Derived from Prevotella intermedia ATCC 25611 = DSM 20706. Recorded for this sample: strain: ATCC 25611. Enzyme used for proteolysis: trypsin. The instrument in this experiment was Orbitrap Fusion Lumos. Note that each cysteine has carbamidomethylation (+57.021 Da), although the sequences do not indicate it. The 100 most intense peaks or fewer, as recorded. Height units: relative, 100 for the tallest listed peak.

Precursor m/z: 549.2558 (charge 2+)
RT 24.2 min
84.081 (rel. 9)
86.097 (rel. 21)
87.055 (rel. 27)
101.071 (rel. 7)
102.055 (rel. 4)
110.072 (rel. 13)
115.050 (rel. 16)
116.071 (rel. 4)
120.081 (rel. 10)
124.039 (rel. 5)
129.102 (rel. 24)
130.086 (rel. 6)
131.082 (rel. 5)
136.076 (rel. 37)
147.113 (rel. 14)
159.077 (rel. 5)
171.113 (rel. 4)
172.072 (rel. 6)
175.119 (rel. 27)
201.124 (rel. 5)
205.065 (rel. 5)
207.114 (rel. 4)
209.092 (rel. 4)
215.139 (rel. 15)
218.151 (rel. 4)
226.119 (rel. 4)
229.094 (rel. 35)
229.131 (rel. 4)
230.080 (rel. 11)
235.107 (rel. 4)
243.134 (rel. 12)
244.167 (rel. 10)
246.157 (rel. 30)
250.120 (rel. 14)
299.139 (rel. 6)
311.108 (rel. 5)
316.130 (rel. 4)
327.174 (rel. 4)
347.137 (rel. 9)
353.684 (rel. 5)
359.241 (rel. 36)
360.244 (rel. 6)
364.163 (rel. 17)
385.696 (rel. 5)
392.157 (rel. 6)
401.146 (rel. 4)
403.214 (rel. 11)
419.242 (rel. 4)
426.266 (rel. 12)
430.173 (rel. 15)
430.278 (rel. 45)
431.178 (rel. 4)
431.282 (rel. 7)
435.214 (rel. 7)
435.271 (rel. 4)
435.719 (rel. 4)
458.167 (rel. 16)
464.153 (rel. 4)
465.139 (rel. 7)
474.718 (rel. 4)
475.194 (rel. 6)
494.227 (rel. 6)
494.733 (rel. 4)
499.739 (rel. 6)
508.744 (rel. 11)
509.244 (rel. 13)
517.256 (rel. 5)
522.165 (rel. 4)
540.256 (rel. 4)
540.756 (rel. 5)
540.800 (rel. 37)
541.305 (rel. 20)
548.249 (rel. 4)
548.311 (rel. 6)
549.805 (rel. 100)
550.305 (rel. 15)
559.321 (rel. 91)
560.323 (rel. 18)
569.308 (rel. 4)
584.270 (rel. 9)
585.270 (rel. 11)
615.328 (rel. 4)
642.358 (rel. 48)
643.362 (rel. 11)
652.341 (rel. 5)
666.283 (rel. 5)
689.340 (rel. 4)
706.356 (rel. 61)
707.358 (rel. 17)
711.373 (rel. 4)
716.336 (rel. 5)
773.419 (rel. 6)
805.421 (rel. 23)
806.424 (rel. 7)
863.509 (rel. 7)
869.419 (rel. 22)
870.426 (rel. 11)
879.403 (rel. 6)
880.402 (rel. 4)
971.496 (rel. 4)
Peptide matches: {"GGNYM[Oxidation]EALAR": "99%"}
Modified residues: oxidation on M5; Chemical formula: C45H72N14O16S; Monoisotopic mass: 1096.4971 Da; Mass error: -0.1 ppm; Share of listed intensity explained: 53%; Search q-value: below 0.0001
Identified fragments: y1 = 175.119; y2 = 246.157; y3 = 359.241; y4 = 430.278; y5 = 559.321; y6 = 706.356; y6++ = 353.684; y7 = 869.419; y7++ = 435.214; b2 = 115.050; b3 = 229.094; b4 = 392.157; y2-NH3 = 229.131; y6-CH4SO = 642.358; y7-CH4SO = 805.421; y7-CH4SO++ = 403.214; b5-CH4SO = 475.194; b5-NH3 = 522.165; a2 = 87.055; a4 = 364.163; precursor-CH4SO++ = 517.256; precursor-H2O++ = 540.256; internal GN = 172.072; internal YM[Oxidation] = 311.108; imm(L/I) = 86.097; imm(E) = 102.055; imm(Y) = 136.076; y3 isotope = 360.244; y4 isotope = 431.282; y7++ isotope = 435.719; precursor-H2O++ isotope = 540.756; y5 isotope = 560.323; y6-CH4SO isotope = 643.362; y6 isotope = 707.358; y7-CH4SO isotope = 806.424; y7 isotope = 870.426